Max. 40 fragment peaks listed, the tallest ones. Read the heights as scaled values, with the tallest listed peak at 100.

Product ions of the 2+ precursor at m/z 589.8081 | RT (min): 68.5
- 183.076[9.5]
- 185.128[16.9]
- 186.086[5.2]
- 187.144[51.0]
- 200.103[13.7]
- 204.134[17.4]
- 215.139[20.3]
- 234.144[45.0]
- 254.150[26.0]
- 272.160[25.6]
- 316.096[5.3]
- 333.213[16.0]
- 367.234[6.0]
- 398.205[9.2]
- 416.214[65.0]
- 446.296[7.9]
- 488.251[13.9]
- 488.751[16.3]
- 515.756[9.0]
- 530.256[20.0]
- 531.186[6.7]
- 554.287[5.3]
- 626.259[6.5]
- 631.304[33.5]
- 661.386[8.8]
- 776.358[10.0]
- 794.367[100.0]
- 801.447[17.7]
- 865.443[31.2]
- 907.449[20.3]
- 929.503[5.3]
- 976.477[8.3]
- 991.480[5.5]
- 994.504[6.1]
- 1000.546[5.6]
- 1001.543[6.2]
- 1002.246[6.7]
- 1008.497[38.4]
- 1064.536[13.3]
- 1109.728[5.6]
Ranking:
- AVTLYTNPDGK 0.99
Modifications: none; Molecular formula: C52H83N13O18; Calculated mass: 1177.5979 Da; Precursor mass error: +3.2 ppm; Intensity explained: 61%; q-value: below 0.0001; Protein match: Ferric siderophore receptor, putative, TonB receptor family (CT1953, Q8KB41); Residues: 778-788; Taxon: Chlorobaculum tepidum; Observed mass: 1177.602 Da
Identified fragments: 204.13 is y2, 416.21 is y4, 530.26 is y5, 631.30 is y6, 794.37 is y7, 907.45 is y8, 1008.50 is y9, 554.29 is y10^2+, 272.16 is b3, 398.21 is y4-H2O, 776.36 is y7-H2O, 991.48 is y9-NH3, 254.15 is b3-H2O, 367.23 is b4-H2O, 187.14 is internal-TL-CO, 215.14 is internal-TL
Likely also present: IAQGM(ox)NTLVSK/2 at m/z 589.32, with 185.13 is b2, 234.14 is y2, 333.21 is y3, 446.30 is y4, 661.39 is y6, 865.44 is y8, 1064.54 is y10

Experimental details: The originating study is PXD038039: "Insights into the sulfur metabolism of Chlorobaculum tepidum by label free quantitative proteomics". The sample was obtained from Chlorobaculum tepidum TLS. Experimental condition: material: whole cell lysate; time: 40 hours post incubation. Proteolysis was carried out with trypsin. MS/MS fragmentation: HCD.